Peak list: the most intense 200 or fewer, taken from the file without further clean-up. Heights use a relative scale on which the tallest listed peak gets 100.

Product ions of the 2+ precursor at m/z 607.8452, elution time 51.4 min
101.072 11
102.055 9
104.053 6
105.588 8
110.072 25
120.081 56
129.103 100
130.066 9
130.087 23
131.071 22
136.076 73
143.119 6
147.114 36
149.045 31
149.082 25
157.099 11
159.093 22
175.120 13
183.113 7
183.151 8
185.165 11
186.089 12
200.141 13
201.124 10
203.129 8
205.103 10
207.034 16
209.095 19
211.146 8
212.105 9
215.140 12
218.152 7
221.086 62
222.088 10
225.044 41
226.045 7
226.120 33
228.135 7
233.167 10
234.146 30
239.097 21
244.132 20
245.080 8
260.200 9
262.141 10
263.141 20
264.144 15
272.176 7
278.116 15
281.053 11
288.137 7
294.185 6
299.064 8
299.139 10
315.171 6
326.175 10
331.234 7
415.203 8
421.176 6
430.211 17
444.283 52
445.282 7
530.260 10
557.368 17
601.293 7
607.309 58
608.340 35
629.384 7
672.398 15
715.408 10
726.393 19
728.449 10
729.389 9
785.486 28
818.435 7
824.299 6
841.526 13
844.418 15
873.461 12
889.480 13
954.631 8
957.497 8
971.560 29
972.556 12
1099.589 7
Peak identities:
- y(1)-18, 129.103
- y(4), 444.283
- y(1), 147.114
- b(2)-18, 226.120
- y(2), 234.146
- y(8), 971.560
- y(7), 785.486
- y(1)-17, 130.087
- immonium W, 159.093
- b(2), 244.132
- b(3), 430.211
- y(5), 557.368
- y(6), 672.398
- y(8) isotope, 972.556
- DLP internal, 326.175
- WID internal, 415.203
- y(4) isotope, 445.282
Possible identities:
#1 DKWIDLPISK [99%]
Mods: none; Monoisotopic mass: 1213.6707 Da; Error: +4.3 ppm; Backbone bonds with an ion: 7 of 9; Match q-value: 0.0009; From protein: NADH-cytochrome b5 reductase 2 (MCR1, P36060)

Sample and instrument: Taxon: Saccharomyces cerevisiae. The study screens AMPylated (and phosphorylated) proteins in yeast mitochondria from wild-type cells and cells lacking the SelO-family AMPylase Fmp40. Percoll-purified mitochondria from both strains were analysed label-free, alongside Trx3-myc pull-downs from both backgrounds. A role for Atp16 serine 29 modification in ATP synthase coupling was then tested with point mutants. Sample details: material: mitochondria; genotype: wild type; method: Orbitrap Exploris 480, DDA positive mode. Digested with trypsin. Fragmentation mode: HCD.